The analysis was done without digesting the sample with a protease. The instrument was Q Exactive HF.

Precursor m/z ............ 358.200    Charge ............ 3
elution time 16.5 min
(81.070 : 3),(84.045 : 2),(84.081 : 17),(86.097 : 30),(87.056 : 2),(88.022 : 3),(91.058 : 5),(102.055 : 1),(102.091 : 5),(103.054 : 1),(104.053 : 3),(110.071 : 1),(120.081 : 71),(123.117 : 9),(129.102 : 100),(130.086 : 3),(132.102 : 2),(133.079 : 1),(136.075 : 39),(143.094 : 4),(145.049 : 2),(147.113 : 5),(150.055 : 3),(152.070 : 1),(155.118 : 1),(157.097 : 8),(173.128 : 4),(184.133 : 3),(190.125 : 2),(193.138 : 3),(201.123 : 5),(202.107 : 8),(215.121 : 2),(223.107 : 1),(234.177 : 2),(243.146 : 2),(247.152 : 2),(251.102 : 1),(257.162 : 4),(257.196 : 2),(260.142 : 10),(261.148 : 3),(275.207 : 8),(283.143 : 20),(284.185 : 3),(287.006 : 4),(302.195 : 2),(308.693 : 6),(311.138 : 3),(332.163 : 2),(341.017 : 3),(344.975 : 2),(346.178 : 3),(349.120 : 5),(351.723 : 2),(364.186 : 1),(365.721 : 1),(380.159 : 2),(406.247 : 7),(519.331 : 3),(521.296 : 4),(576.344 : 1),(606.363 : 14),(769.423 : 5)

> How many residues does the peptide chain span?
Its length is 9 residues.

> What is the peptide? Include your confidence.
  GVFYSIMKK (near certain)

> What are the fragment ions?
147.11 = y1, 275.21 = y2, 406.25 = y3, 519.33 = y4, 606.36 = y5, 769.42 = y6, 157.10 = b2, 130.09 = y1-NH3, 257.20 = y2-H2O, 129.10 = a2, 173.13 = SI-CO internal, 201.12 = SI internal, 223.11 = YS-CO internal, 251.10 = YS internal, 260.14 = MK internal, 283.14 = FY-CO internal, 311.14 = FY internal, 332.16 = SIM internal, 346.18 = YSI-H2O internal, 364.19 = YSI internal, 84.08 = imm K-NH3, 86.10 = imm L/I, 104.05 = imm M, 120.08 = imm F, 136.08 = imm Y, 261.15 = MK internal 13C

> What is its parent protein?
Deubiquitinating protein VCPIP1 (VCPIP1, Q96JH7), residues 922 to 930.

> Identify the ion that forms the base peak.
The peak at m/z 129.102 is a2: the first 2 residues (GV), charge 1+, minus CO.

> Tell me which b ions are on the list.
b2.

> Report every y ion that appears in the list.
y1, y2, y3, y4, y5 and y6.